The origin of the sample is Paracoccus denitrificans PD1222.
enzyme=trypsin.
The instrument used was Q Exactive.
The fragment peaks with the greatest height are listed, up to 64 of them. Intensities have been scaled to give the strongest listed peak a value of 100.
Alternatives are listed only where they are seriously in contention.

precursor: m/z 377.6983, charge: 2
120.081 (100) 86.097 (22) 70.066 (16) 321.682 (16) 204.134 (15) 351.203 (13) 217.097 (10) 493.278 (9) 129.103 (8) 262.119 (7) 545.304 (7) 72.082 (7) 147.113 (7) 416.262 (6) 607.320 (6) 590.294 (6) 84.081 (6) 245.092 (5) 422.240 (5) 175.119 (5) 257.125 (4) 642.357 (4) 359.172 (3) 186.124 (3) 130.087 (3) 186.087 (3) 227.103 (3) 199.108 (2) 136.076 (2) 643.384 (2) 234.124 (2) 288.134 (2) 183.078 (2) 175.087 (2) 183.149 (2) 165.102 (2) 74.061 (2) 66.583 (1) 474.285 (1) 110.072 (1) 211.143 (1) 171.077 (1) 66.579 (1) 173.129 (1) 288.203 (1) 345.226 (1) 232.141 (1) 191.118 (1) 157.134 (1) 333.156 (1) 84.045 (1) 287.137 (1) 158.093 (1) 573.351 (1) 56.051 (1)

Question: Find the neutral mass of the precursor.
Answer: Neutral mass: 753.382 Da; formula: (m/z − 1.00728) × 2.

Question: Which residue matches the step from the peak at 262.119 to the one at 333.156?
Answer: Between the peaks lies a gap of 71.037, matching alanine (A), for which the residue mass is 71.037.

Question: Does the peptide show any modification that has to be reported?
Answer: No, none to report.

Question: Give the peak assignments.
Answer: 147.113 = y1, 204.134 = y2, 351.203 = y3, 422.240 = y4, 493.278 = y5, 607.320 = y6, 262.119 = b2, 333.156 = b3, 129.103 = y1-H2O, 130.087 = y1-NH3, 186.124 = y2-H2O, 590.294 = y6-NH3, 245.092 = b2-NH3, 234.124 = a2, 158.093 = int(NA-CO), 186.087 = int(NA), 257.125 = int(NAA), 84.081 = imm K-NH3, 120.081 = imm F

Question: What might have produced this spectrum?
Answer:
  FNAAFGK (0.99)